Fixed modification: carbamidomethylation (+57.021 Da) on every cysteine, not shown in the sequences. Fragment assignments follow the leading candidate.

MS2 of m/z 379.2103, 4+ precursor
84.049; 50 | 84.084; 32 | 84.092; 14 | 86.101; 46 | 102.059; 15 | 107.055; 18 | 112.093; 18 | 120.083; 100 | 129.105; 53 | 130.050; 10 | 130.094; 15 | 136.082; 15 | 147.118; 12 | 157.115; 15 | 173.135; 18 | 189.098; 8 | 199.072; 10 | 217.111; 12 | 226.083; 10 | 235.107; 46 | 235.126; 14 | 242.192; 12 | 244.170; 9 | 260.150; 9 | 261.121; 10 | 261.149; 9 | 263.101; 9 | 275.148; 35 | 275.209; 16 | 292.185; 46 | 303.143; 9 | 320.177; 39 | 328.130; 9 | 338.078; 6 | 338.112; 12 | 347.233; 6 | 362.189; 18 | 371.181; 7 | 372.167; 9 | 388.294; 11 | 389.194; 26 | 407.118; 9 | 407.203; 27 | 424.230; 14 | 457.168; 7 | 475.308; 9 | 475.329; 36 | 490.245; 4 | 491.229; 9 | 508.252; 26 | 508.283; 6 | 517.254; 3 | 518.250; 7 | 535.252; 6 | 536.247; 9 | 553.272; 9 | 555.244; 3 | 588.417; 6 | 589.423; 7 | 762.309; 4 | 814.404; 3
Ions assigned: 120.083 is F immonium, 275.209 is y2, 303.143 is b2-NH3, 320.177 is b2, 388.294 is y3, 389.194 is b3-H2O, 407.203 is b3, 475.329 is y4, 508.252 is a4, 536.247 is b4, 555.244 is b9-NH3 2+, 588.417 is y5, 762.309 is b6-NH3
Suggested sequence: RYSEQDFISLKK
How sure: confident
Mods: none | Chemical formula: C68H108N18O21 | Calculated mass: 1512.7936 Da | Precursor error: +12.2 ppm | Bonds covered: 7 of 11 | Observed mass: 1512.812 Da

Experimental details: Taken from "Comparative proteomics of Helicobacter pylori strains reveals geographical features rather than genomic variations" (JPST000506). Recorded for this sample: organism: Helicobacter pylori. Proteins were proteolysed with trypsin.